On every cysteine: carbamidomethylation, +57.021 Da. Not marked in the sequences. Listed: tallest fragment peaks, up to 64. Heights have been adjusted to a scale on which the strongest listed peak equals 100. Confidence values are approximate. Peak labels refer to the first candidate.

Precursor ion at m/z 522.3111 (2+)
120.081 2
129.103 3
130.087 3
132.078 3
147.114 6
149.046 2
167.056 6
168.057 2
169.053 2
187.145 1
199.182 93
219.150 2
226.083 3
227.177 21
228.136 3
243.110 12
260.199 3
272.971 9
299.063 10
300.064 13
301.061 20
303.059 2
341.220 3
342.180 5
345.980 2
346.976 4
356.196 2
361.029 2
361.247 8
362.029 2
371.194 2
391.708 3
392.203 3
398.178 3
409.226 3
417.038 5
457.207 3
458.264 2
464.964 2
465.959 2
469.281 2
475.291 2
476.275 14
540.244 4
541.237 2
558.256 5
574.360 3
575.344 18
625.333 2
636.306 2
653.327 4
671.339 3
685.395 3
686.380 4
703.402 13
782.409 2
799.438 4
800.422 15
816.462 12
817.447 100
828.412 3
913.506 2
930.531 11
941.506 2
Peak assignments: 147.114 (y1); 260.199 (y2); 361.247 (y3); 476.275 (y4); 575.344 (y5); 703.402 (y6); 817.447 (y7); 409.226 (y7++); 930.531 (y8); 227.177 (b2); 341.220 (b3); 469.281 (b4); 129.103 (y1-H2O); 130.087 (y1-NH3); 458.264 (y4-H2O); 685.395 (y6-H2O); 686.380 (y6-NH3); 799.438 (y7-H2O); 800.422 (y7-NH3); 913.506 (y8-NH3); 199.182 (a2); 228.136 (int. IN); 243.110 (int. NQ); 342.180 (int. NQV); 356.196 (int. INQ); 457.207 (int. NQVN(deam))
Matches:
1) LINQVN(deam)TIK (prob. 0.99)
Molecular formula: C46H82N12O15
Bonds covered: 8 of 8
Protein match: Protein furry homolog-like (FRYL, O94915)
Position in protein: 2852-2860
Organism: Homo sapiens
Precursor neutral mass: 1042.608 Da

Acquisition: Origin (species): Homo sapiens. Proteins were cut into peptides with trypsin. Ions fragmented via HCD.